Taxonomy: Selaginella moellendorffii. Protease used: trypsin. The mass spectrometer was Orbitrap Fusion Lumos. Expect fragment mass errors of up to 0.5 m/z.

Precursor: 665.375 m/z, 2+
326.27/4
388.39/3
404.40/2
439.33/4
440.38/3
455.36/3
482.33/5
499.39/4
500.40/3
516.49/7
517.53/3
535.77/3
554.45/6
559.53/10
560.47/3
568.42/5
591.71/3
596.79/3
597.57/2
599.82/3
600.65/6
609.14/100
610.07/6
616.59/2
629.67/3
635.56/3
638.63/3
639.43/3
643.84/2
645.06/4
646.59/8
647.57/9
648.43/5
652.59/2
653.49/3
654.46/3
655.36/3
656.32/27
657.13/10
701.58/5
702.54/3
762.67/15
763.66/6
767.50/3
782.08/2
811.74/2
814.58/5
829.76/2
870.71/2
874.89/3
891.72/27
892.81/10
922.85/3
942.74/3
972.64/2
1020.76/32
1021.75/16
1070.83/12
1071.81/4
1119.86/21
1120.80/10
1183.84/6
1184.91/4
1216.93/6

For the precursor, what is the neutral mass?
In daltons, 1328.735, from (m/z − 1.00728) × 2.

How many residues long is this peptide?
Residues: 11.

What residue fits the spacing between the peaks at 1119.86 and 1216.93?
The spacing of 97.07 matches proline (P), whose residue mass is 97.05.

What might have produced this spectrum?
IPVEEVFQQLK
Conf.: 0.99
Alternative assignments: none found

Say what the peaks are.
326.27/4 ?
388.39/3 y3
404.40/2 ?
439.33/4 ?
440.38/3 ?
455.36/3 ?
482.33/5 ?
499.39/4 ?
500.40/3 ?
516.49/7 y4
517.53/3 y4 isotope
535.77/3 ?
554.45/6 ?
559.53/10 ?
560.47/3 ?
568.42/5 b5
591.71/3 ?
596.79/3 ?
597.57/2 ?
599.82/3 ?
600.65/6 ?
609.14/100 y10^2+
610.07/6 ?
616.59/2 ?
629.67/3 ?
635.56/3 ?
638.63/3 ?
639.43/3 ?
643.84/2 ?
645.06/4 ?
646.59/8 y5-17
647.57/9 ?
648.43/5 ?
652.59/2 ?
653.49/3 ?
654.46/3 ?
655.36/3 ?
656.32/27 prec-18^2+
657.13/10 ?
701.58/5 ?
702.54/3 ?
762.67/15 y6
763.66/6 y6 isotope
767.50/3 ?
782.08/2 ?
811.74/2 ?
814.58/5 b7
829.76/2 ?
870.71/2 ?
874.89/3 ?
891.72/27 y7
892.81/10 y7 isotope
922.85/3 ?
942.74/3 b8
972.64/2 ?
1020.76/32 y8
1021.75/16 y8 isotope
1070.83/12 b9
1071.81/4 b9 isotope
1119.86/21 y9
1120.80/10 y9 isotope
1183.84/6 b10
1184.91/4 b10 isotope
1216.93/6 y10

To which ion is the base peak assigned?
The identity of the m/z 609.14 peak is y10^2+: the last 10 residues (PVEEVFQQLK), charge 2+.

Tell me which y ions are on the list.
y3, y4, y6, y7, y8, y9 and y10.

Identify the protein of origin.
Plasma membrane ATPase (SELMODRAFT_419690, D8S9Q9), residues 19 to 29; number of other genes with the same peptide: 1.

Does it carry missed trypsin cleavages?
Missed sites: 0.